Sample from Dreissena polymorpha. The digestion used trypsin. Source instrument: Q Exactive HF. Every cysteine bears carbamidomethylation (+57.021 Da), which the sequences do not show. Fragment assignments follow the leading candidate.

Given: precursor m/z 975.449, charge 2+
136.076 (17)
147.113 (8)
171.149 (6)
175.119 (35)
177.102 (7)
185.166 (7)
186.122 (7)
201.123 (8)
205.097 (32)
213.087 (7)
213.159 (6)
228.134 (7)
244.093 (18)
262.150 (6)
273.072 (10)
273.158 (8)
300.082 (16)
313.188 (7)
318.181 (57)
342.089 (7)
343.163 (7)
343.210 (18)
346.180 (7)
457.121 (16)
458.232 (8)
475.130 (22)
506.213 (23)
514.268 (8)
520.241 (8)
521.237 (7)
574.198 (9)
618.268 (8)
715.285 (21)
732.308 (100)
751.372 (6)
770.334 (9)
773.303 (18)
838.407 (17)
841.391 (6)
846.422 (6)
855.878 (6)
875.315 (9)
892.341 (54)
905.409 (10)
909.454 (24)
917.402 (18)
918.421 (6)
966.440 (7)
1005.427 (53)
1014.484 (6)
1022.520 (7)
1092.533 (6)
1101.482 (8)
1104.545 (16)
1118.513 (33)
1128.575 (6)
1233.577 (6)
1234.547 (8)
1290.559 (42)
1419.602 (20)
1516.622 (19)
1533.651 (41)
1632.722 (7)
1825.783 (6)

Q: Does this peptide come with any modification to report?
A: Modifications to report: none.

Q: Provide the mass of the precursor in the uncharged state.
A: Multiplying (m/z − 1.00728) by 2 gives a neutral mass of 1948.883 Da.

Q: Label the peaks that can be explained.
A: {"y(3) +GRN": 346.18, "y(4) +C": 506.21, "y(6) +PE": 732.31, "y(7) +C": 892.34, "y(8) +L": 1005.43, "y(9) +I": 1118.51, "y(11) +GD": 1290.56, "y(12) +E": 1419.60, "y(13) +N": 1533.65, "y(14) +V": 1632.72, "b(2) +GF": 205.10, "b(3) +L": 318.18, "y(6)-NH3": 715.29, "y(7)-NH3": 875.32, "y(9)-NH3": 1101.48, "y(13)-NH3": 1516.62, "b(5)-NH3": 514.27, "a(2)": 177.10, "p-H2O++": 966.44, "int. LV-CO": 185.17, "int. LV": 213.16, "int. NE": 244.09, "int. VNE": 343.16}

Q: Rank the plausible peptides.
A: GFLVNEGDILCPECGRN [almost certain, 99%]

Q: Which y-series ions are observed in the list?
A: y3, y4, y6, y7, y8, y9, y11, y12, y13 and y14.

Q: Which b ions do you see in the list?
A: b2 and b3.